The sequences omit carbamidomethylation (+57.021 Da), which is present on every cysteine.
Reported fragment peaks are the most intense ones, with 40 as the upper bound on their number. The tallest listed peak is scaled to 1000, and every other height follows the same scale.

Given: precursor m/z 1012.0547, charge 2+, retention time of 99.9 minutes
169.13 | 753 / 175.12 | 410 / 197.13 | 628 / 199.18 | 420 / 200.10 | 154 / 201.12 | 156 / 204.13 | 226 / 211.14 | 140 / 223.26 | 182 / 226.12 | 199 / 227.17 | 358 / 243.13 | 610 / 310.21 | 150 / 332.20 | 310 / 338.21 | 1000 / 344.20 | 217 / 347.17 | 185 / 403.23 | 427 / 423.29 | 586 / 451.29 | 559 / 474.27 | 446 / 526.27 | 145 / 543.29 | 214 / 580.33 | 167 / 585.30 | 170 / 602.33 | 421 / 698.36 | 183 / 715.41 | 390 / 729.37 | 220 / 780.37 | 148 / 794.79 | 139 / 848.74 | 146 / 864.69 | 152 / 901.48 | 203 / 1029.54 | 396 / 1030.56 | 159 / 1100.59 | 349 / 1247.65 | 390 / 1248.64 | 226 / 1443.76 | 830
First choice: (pyro)-QILIEPVFAQWIQAAQGK (99%)
PTMs: cyclisation to pyroglutamate on the N-terminus
Calculated monoisotopic mass: 2022.0938 Da
Cleavages seen: 13 of 17
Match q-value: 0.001
Measured neutral mass: 2022.095 Da
Identified fragments:
| m/z | ion |
|---|---|
| 197.13 | a2 |
| 199.18 | internal IL-CO |
| 200.10 | internal AQ |
| 204.13 | y2 |
| 227.17 | internal IL |
| 243.13 | internal IE |
| 310.21 | a3 |
| 332.20 | y3 |
| 338.21 | b3 |
| 344.20 | internal PVF |
| 347.17 | internal FAQ |
| 403.23 | y4 |
| 423.29 | a4 |
| 451.29 | b4 |
| 474.27 | y5 |
| 543.29 | internal PVFAQ |
| 580.33 | b5 |
| 585.30 | y6-NH3 |
| 602.33 | y6 |
| 715.41 | y7 |
| 729.37 | internal PVFAQW |
| 901.48 | y8 |
| 1029.54 | y9 |
| 1100.59 | y10 |
| 1247.65 | y11 |
| 1443.76 | y13 |

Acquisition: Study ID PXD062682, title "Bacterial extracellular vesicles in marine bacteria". Experimental condition: organism: marine metagenome; setting: surface seawater, about 6 m depth, South Pacific Ocean. Digestion of the proteins employed trypsin. Acquisition details: instrument Q Exactive HF, fragmentation HCD.